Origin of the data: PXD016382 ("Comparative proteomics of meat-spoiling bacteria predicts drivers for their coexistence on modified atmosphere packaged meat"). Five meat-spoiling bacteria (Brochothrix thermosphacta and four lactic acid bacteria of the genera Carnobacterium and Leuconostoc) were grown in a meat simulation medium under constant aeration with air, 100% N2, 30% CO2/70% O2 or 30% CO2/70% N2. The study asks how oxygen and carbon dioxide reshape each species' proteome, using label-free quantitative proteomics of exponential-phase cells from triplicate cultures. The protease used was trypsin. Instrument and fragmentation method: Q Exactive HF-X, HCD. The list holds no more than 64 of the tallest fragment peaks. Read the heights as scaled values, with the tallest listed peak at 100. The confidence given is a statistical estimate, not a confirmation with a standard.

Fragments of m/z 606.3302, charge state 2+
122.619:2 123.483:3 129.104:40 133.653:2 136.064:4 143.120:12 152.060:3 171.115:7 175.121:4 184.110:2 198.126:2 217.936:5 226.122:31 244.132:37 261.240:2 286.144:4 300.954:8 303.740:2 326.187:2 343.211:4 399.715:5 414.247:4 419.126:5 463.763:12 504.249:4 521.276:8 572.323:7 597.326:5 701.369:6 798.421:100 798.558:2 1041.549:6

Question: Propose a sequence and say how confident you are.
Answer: AVDKPESAAPAR (confident, 99%)

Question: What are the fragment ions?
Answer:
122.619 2 ?
123.483 3 ?
129.104 40 ?
133.653 2 ?
136.064 4 ?
143.120 12 a2
152.060 3 ?
171.115 7 b2
175.121 4 y1
184.110 2 ?
198.126 2 ?
217.936 5 ?
226.122 31 ?
244.132 37 int DK
261.240 2 ?
286.144 4 b3
300.954 8 ?
303.740 2 ?
326.187 2 y3-NH3
343.211 4 y3
399.715 5 y8^2
414.247 4 y4
419.126 5 ?
463.763 12 y9^2
504.249 4 ?
521.276 8 y10^2
572.323 7 y6
597.326 5 parent-H2O^2
701.369 6 y7
798.421 100 y8
798.558 2 ?
1041.549 6 y10

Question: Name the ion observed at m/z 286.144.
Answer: m/z 286.144 is identified as b3, representing the first 3 residues (AVD), charge 1+.

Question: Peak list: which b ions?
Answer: b2 and b3.

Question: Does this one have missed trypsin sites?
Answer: None were missed.

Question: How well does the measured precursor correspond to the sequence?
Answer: The m/z should be 606.3226 in theory, so the error is +12.6 ppm.